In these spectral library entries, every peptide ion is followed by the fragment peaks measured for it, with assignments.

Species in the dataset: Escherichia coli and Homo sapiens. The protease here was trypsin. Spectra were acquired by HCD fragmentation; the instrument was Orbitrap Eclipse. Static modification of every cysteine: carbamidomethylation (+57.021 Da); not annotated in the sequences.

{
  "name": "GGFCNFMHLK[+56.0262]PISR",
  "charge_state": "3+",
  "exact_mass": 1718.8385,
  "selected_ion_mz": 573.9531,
  "peakList": {"120.081": [100, "imm(F)"], "129.102": 13, "136.076": 38, "140.107": 36, "175.119": [21, "y1"], "199.181": 12, "200.139": 64, "201.124": 16, "223.108": 10, "228.134": [25, "y4-NH3²⁺"], "262.119": [12, "b3"], "279.174": 13, "341.219": 14, "453.780": [15, "y7²⁺"], "472.288": [35, "y4"], "557.341": 38, "601.342": 31, "628.321": 33, "649.857": [23, "y10²⁺"], "650.360": [28, "y10²⁺ iso1"], "656.409": [19, "y5"], "671.384": 20, "694.377": 21, "709.400": 10, "729.872": [34, "y11²⁺"], "741.405": 31, "753.468": 16, "753.969": 17, "769.494": [21, "y6"], "785.463": 22, "807.462": 35, "810.982": 13, "811.482": 16, "818.451": 19, "822.484": 12, "876.464": 17, "904.467": 29, "906.552": [17, "y7"], "920.545": 57, "952.593": 16}
}
Confidence in the match: 0.90

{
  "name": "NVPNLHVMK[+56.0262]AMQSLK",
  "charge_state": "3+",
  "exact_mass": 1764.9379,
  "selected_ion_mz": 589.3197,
  "peakList": {"120.081": 14, "127.087": 8, "129.102": [14, "y1-H2O"], "136.076": 11, "140.107": 22, "141.102": 13, "147.113": [14, "y1"], "169.097": 15, "171.149": 12, "173.128": 7, "175.119": 10, "181.545": 9, "186.124": [100, "a2"], "199.181": 8, "212.103": [15, "int(PN)"], "214.119": [21, "b2"], "291.167": 9, "325.187": [11, "int(PNL)"], "347.229": [8, "y3"], "434.251": 8, "462.246": [13, "int(PNLH)"], "518.284": [14, "y13³⁺"], "558.325": 14, "561.315": [13, "int(PNLHV)"], "606.330": [8, "y5"], "614.831": [8, "y10²⁺"], "615.333": [10, "y10²⁺ iso1"], "677.365": [12, "y6"], "728.394": [8, "y12²⁺"], "740.394": 12, "741.854": 9, "776.921": [79, "y13²⁺"], "799.467": 7, "861.485": [10, "y7"], "914.494": 48, "947.510": 8, "992.526": [24, "y8"], "1078.517": 7, "1091.594": [17, "y9"], "1228.651": [9, "y10"]}
}
Confidence in the match: 0.90